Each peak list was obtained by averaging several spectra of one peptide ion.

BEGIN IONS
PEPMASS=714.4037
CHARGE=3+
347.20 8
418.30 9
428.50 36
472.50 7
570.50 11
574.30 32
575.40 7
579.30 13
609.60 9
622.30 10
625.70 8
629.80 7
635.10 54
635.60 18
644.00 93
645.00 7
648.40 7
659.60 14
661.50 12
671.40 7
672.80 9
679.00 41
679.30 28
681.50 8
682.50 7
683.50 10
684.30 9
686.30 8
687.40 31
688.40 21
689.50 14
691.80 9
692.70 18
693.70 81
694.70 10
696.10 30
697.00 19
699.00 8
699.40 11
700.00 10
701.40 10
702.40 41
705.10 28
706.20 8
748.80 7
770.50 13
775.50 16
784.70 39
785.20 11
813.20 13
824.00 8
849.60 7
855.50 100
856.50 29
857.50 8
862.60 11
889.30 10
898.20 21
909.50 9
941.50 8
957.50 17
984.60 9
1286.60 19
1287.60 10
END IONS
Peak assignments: 347.20: y3 +SLK, 418.30: y4 +A, 574.30: y6 +GV, 687.40: y7 +L, 855.50: y9 +PA, 428.50: y9(2+), 984.60: y10 +E, 957.50: y18(2+), 909.50: b8, 579.30: b10(2+) +FT, 1286.60: b11 +E, 644.00: b11(2+), 784.70: b14(2+) +PAL, 813.20: b15(2+) +G, 862.60: b16(2+) +V, 898.20: b17(2+) +A, 941.50: b18(2+) +S, 770.50: y15-H2O(2+), 570.50: b10-H2O(2+), 683.50: b12-H2O(2+), 775.50: b14-H2O(2+), 681.50: y13(2+) or b6, 575.40: y6 iso1, 856.50: y9 iso1, 1287.60: b11 iso1
Putative peptide: LNSIRPVEFTEPALGVASLK 99%
Chemical formula: C97H161N25O29
Monoisotopic mass: 2140.1892 Da
Cleavages seen: 10 of 19
Protein match: Uncharacterized transcriptional regulatory protein C25B8.11 (SPAC25B8.11, Q9UTA7)

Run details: Species sampled: Schizosaccharomyces pombe. Fragmented using CID. MS2 resolution: low (0.5 m/z tolerance).